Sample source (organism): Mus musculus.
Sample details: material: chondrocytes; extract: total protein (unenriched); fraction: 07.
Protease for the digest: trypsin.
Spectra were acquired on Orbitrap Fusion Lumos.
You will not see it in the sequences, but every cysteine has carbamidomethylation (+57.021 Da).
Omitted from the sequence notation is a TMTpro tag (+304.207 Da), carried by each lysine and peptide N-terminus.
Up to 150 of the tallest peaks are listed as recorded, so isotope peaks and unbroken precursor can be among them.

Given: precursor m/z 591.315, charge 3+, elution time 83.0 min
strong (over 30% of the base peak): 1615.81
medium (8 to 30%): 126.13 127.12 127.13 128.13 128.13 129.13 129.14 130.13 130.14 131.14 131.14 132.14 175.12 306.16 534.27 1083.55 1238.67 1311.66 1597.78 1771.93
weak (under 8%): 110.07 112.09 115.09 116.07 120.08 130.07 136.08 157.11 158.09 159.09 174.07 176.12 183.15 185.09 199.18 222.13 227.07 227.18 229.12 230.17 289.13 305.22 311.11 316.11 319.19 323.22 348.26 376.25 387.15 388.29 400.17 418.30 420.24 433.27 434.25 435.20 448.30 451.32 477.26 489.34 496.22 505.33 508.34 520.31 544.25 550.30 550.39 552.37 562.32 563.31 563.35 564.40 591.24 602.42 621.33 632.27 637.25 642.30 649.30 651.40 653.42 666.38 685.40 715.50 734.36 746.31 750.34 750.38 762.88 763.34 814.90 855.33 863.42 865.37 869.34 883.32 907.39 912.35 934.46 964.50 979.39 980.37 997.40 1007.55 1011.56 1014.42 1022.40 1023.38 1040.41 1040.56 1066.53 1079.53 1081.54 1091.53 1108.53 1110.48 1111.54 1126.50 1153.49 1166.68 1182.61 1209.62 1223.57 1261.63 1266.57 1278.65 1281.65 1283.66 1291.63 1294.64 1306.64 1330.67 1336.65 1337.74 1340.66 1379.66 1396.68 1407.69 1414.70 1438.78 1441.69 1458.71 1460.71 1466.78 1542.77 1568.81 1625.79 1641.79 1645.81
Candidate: ALLIQGSNDVEMR, carrying a sodium ion in place of a proton (+21.982 Da) at an undetermined site
Confidence: 90%
Observed mass: 1770.923 Da
Fragment annotation: 1771.93 is p, 306.16 is y2, 127.12 is reporter, 127.13 is reporter, 130.14 is reporter, 129.14 is reporter, 534.27 is y4, 175.12 is y1, 131.14 is reporter, 1238.67 is b9, 132.14 is reporter, 126.13 is reporter, 128.13 is reporter, 130.13 is reporter, 131.14 is reporter, 128.13 is reporter, 129.13 is reporter, 1466.78 is b11, 489.34 is b2, 602.42 is b3, 1438.78 is a11, 305.22 is whole tag, 289.13 is y2-NH3, 912.35 is y8-NH3, 158.09 is y1-NH3, 1153.49 is y10-NH3, 1040.41 is y9-NH3, 376.25 is b1, 1266.57 is y11-NH3, 1337.74 is b10, 1379.66 is y12-NH3, 715.50 is b4, 435.20 is y3, 112.09 is immonium R-NH3, 1396.68 is y12, 157.11 is y1-H2O, 855.33 is y7-NH3, 176.12 is y1 M+1, 348.26 is a1, 642.30 is y11²⁺